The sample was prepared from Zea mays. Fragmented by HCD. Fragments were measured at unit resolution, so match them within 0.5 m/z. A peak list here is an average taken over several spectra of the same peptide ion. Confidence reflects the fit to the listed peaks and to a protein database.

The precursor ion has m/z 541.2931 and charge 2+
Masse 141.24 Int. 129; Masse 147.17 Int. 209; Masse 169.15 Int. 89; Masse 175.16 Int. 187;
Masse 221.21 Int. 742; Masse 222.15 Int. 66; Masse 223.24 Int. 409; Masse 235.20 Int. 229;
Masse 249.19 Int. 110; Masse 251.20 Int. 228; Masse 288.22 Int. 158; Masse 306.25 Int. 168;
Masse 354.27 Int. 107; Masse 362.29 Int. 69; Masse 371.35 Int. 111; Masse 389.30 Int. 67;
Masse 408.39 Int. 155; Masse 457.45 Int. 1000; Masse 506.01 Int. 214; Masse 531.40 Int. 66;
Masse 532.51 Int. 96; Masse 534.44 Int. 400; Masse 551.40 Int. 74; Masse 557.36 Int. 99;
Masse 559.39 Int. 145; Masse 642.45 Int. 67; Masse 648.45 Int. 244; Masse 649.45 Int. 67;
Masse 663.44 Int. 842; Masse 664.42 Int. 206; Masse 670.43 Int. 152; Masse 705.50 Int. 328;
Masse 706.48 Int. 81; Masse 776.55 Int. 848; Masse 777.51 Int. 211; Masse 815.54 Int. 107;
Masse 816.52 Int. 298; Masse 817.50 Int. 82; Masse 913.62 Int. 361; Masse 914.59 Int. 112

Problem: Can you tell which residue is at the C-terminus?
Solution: Arginine, i.e. R.

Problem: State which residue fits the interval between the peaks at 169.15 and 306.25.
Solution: The observed gap, 137.10, agrees with the residue mass of histidine (H), 137.06.

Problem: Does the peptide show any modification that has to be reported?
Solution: No modification to report.

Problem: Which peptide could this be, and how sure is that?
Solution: APHIEYPVR [0.99]

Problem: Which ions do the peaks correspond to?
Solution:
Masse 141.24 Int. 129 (a2+); Masse 147.17 Int. 209 (?); Masse 169.15 Int. 89 (b2+); Masse 175.16 Int. 187 (y1+);
Masse 221.21 Int. 742 (?); Masse 222.15 Int. 66 (?); Masse 223.24 Int. 409 (?); Masse 235.20 Int. 229 (?);
Masse 249.19 Int. 110 (?); Masse 251.20 Int. 228 (?); Masse 288.22 Int. 158 (b3-H2O+); Masse 306.25 Int. 168 (b3+);
Masse 354.27 Int. 107 (y3-NH3+); Masse 362.29 Int. 69 (?); Masse 371.35 Int. 111 (y3+); Masse 389.30 Int. 67 (?);
Masse 408.39 Int. 155 (?); Masse 457.45 Int. 1000 (y7++); Masse 506.01 Int. 214 (y8++); Masse 531.40 Int. 66 (b5-NH3+);
Masse 532.51 Int. 96 (precursor-H2O++); Masse 534.44 Int. 400 (y4+); Masse 551.40 Int. 74 (?); Masse 557.36 Int. 99 (?);
Masse 559.39 Int. 145 (?); Masse 642.45 Int. 67 (?); Masse 648.45 Int. 244 (?); Masse 649.45 Int. 67 (?);
Masse 663.44 Int. 842 (y5+); Masse 664.42 Int. 206 (y5+ 13C); Masse 670.43 Int. 152 (?); Masse 705.50 Int. 328 (?);
Masse 706.48 Int. 81 (?); Masse 776.55 Int. 848 (y6+); Masse 777.51 Int. 211 (y6+ 13C); Masse 815.54 Int. 107 (?);
Masse 816.52 Int. 298 (?); Masse 817.50 Int. 82 (?); Masse 913.62 Int. 361 (y7+); Masse 914.59 Int. 112 (y7+ 13C)

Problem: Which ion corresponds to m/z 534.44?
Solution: The peak at m/z 534.44 is the ion y4+, which here means the last 4 residues (YPVR), charge 1+.

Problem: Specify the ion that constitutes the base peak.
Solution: Peak at m/z 457.45, assigned y7++: the last 7 residues (HIEYPVR), charge 2+.